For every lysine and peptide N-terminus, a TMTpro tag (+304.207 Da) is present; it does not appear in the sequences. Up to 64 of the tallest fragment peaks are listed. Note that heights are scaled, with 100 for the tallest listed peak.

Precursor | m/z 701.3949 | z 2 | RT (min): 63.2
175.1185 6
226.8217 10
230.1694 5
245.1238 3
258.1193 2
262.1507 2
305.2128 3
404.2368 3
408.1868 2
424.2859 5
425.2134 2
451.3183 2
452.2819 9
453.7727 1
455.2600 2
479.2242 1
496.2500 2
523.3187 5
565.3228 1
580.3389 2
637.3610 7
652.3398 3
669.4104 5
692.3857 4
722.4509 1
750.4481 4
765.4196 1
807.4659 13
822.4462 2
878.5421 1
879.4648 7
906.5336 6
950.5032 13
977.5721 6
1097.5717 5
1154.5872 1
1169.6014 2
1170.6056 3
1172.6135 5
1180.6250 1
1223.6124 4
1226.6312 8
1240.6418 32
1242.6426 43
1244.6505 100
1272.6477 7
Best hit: FAGGIGVAYSR (near certain)
Mods: only the fixed ones | Chemical formula: C58[13C]7H101N15[15N]2O17 | Error: +1.1 ppm | Share of listed intensity explained: 32% | Protein: Ribonucleoside-diphosphate reductase (nrdA, Q6MLM3) | Residues: 246-256 | Organism: Bdellovibrio bacteriovorus | Neutral mass: 1400.775 Da | Stretches of unproven order: none
Assigned peaks: 175.1185 is y1, 245.1238 is y2-17, 262.1507 is y2, 305.2128 is cleaved tag, 408.1868 is y3-17, 424.2859 is a1, 425.2134 is y3, 452.2819 is b1, 479.2242 is y4-17, 496.2500 is y4, 523.3187 is b2, 580.3389 is b3, 637.3610 is b4, 652.3398 is y6, 692.3857 is p-18(2+), 722.4509 is a5, 750.4481 is b5, 765.4196 is y7, 807.4659 is b6, 822.4462 is y8, 878.5421 is a7, 879.4648 is y9, 906.5336 is b7, 950.5032 is y10, 977.5721 is b8

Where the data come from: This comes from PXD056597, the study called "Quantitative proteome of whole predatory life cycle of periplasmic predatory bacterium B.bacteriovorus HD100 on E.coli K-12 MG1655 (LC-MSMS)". The sample under study is from Bdellovibrio bacteriovorus HD100. Digestion of the proteins employed trypsin. Spectrometer: Orbitrap Fusion Lumos.